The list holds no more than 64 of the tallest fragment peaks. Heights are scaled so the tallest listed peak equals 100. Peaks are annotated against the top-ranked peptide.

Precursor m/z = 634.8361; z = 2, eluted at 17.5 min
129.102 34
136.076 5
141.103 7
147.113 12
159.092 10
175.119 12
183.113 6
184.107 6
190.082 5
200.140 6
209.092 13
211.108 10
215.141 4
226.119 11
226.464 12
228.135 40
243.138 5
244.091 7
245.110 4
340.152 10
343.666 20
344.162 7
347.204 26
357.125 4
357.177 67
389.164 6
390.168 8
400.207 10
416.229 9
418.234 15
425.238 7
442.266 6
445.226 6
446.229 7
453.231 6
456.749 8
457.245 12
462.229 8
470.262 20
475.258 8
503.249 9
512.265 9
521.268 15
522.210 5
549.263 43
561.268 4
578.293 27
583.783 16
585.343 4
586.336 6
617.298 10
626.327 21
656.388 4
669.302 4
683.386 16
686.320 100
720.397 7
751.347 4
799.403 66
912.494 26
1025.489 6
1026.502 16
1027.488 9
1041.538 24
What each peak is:
175.12: y1 +R
347.20: y3 +AT
462.23: y4 +D
549.26: y5 +S
686.32: y6 +H
343.67: y6²⁺
799.40: y7 +L
400.21: y7²⁺
912.49: y8 +L
456.75: y8²⁺
1041.54: y9 +E
521.27: y9²⁺
578.29: y10²⁺ +N
228.14: b2 +LN
357.18: b3 +E
470.26: b4 +L
720.40: b6 +LH
669.30: y6-NH3
512.27: y9-H2O²⁺
211.11: b2-NH3
340.15: b3-NH3
453.23: b4-NH3
200.14: a2
442.27: a4
626.33: p-NH3²⁺
244.09: internal NE
Plausible peptides:
- LNELLHSDATR (confidence 99%)
Modifications: none; Precursor error: +4.4 ppm; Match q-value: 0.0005; Order not shown by the fragments: A9-T10

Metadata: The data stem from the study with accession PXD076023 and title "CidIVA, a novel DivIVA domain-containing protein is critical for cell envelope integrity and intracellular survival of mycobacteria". The study examines the function of DivIVA-domain proteins of Mycobacterium smegmatis, here the interaction partners of Msm5083 in lipid biogenesis. Anti-FLAG immunoprecipitates from a strain expressing 3XFLAG-tagged Msm5083 and from a control strain carrying the empty 3XFLAG vector, both grown 12 h, were compared in four biological replicates each. Conditions of this sample: organism: Mycobacterium smegmatis; material: cell lysate immunoprecipitate; treatment: anti-FLAG pull-down; time: 12 h growth. Digested with trypsin. Spectra from orbitrap, fragmentation method HCD.